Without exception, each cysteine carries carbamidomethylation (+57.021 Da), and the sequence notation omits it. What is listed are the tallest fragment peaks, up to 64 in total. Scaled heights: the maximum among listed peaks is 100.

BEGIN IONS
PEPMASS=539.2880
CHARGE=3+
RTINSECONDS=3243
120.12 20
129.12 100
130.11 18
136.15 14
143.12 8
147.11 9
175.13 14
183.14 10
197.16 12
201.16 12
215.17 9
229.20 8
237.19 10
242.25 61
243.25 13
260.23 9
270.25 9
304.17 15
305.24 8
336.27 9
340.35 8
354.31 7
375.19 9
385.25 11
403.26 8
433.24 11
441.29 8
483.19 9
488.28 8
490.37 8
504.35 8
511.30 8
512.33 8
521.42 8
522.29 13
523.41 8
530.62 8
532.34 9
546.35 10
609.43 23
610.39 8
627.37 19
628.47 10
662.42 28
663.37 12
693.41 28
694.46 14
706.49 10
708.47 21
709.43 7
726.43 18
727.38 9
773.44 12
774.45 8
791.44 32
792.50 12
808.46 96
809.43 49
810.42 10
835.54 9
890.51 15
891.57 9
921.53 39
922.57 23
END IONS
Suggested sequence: HVVFGSVVEGMDVIK
Certainty: 0.99
Lower-ranked matches: nothing close
PTMs: none
Elemental formula: C73H118N18O21S
Calculated mass: 1614.8440 Da
Explained intensity: 40%
Protein match: Peptidyl-prolyl cis-trans isomerase (A4UIY6)
Species: Exaiptasia diaphana
Residues the ladder does not order: H1-V2, F4-S6, G10-V13
Peak labels: y1-H2O = 129.12; y2-H2O or b4²⁺ = 242.25; y7 = 791.44; y6 = 662.42; b7-H2O = 708.47; imm. F = 120.12; b6 = 627.37; b7 = 726.43; y8 = 890.51; b5-H2O = 522.29; y7+i = 792.50; y6+i = 663.37; b6+i = 628.47; b2 = 237.19; y8+i = 891.57; y2 = 260.23; b7+i = 727.38; y1 = 147.11; b3 = 336.27; b7-H2O+i = 709.43

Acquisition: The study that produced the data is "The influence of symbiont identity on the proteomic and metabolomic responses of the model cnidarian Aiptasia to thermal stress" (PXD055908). The specimen is from Exaiptasia diaphana. Sample details: material: host tissue fraction (symbionts removed). Digestion protease: trypsin. The fragmentation method was HCD, and the measurements were made on Orbitrap Fusion Lumos. MS2 resolution: low (0.5 m/z tolerance).